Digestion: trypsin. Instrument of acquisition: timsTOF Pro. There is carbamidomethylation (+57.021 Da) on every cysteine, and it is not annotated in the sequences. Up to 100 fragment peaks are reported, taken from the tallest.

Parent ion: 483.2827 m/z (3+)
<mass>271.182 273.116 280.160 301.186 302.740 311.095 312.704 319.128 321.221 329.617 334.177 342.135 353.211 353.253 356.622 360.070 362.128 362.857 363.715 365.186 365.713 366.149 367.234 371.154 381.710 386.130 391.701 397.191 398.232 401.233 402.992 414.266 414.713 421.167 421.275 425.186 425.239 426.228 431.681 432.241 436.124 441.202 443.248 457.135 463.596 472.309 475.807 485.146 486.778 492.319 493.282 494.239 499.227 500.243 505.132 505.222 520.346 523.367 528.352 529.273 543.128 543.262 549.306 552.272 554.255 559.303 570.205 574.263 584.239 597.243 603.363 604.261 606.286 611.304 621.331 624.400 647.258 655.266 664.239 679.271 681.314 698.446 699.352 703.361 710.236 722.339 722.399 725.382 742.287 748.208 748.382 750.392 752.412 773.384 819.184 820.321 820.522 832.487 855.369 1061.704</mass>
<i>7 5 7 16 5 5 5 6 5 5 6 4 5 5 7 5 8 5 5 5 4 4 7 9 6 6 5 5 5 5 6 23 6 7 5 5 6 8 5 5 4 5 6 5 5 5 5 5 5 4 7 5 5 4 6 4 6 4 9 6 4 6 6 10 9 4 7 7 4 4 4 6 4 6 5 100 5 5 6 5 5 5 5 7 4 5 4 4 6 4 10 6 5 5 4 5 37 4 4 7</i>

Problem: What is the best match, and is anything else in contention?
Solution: NASNLKPVPLIGPK (good)

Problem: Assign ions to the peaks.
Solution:
273.116  b3
301.186  y3
312.704  y6++
414.266  y4
500.243  b5
520.346  internal PVPLI
611.304  b6-NH3
624.400  y6
725.382  b7
820.522  y8
1061.704  y10

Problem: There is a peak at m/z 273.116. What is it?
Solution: That peak, m/z 273.116, is b3: the first 3 residues (NAS), charge 1+.

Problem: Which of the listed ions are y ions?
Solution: y3, y4, y6, y8 and y10.

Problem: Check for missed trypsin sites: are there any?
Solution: Zero missed sites.

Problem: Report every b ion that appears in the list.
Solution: b3, b5 and b7.